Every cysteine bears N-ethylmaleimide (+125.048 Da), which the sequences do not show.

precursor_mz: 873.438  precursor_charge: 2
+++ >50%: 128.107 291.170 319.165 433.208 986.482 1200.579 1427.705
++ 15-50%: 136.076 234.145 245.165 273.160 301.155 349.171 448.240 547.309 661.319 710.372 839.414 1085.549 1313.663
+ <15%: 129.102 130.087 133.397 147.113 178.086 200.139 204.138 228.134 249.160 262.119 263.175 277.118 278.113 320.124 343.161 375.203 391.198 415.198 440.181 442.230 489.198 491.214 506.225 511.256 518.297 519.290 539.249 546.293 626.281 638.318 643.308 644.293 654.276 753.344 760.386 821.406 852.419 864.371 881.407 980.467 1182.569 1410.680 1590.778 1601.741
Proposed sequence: [+42.0106]-LYNLDVFEYVVDSK
Posterior probability: 45%
Measured neutral mass: 1744.861 Da
Assignments:
ion	m/z
a2	291.170
b3	433.208
a1	128.107
y10	1200.579
y8	986.482
b2	319.165
y12	1427.705
b2-H2O	301.155
y4	448.240
b5	661.319
y3	349.171
y9	1085.549
y11	1313.663
y2	234.145
y6	710.372
immonium Y	136.076
y5	547.309
y7	839.414
b5-NH3	644.293
int NL	228.134
int NLD	343.161
int YN	278.113
b4	546.293
int NL-CO	200.139
y1-H2O	129.102
int VFEY	539.249
b6	760.386
y12-NH3	1410.680
int FEY	440.181
b3-H2O	415.198
int DVFE	491.214
y1	147.113
int FE	277.118
a4	518.297
y13	1590.778
int NLDV	442.230
b5-H2O	643.308
int YNLD	506.225
y1-NH3	130.087
y7-H2O	821.406
int YNL	391.198
y10-H2O	1182.569

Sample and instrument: Sample organism: Drosophila melanogaster. Sample details: strain: S2R+; material: cells; genotype: control knockdown (lacZ dsRNA). Digestion of the proteins employed trypsin. Instrument and fragmentation method: Q Exactive Plus, HCD.